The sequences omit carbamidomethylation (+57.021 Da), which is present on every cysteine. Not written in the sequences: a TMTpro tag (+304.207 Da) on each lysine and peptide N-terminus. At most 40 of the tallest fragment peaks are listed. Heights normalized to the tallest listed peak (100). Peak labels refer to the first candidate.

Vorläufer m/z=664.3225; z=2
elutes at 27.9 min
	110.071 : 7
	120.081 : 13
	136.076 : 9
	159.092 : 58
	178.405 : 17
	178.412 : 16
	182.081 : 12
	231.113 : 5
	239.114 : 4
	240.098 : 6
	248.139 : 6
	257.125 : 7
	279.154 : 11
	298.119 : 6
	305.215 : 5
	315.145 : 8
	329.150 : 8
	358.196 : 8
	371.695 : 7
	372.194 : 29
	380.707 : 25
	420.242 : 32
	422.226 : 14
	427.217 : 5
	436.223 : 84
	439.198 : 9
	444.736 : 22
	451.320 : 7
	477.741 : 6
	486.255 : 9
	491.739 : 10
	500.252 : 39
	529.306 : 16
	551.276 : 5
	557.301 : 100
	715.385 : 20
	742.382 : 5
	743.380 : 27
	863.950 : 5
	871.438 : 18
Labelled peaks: 557.30 b2, 436.22 b4^2, 159.09 imm W, 500.25 b5^2, 420.24 b1, 743.38 b3, 715.39 a3, 871.44 b4, 529.31 a2, 120.08 imm F, 182.08 y1, 491.74 b5-NH3^2, 136.08 imm Y, 439.20 y3-H2O, 315.15 int. WQ, 329.15 y2, 110.07 imm H, 257.13 int. QQ, 305.22 tag ion, 427.22 b4-H2O^2
Sequence: DHWQQFY
How sure: very strong
Modified residues: only the fixed ones | Mass error: -1.0 ppm | Backbone bonds with an ion: 6 of 6 | Protein match: F-box only protein 2 (FBXO2, Q9UK22) | Precursor neutral mass: 1326.630 Da | Residues the ladder does not order: none

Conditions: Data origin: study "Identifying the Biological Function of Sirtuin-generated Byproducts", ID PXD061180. The sample analysed here came from Homo sapiens. Recorded for this sample: strain: HCT116; material: cell lysate; extract: soluble fraction after 48-58 °C heat gradient; multiplexed treatments: water control, O-acetyl-ADP-ribose, ADP-ribose, nicotinamide, NAD, AMP (1 mM each). Digestion protease: trypsin. Acquired on Orbitrap Fusion Lumos with HCD.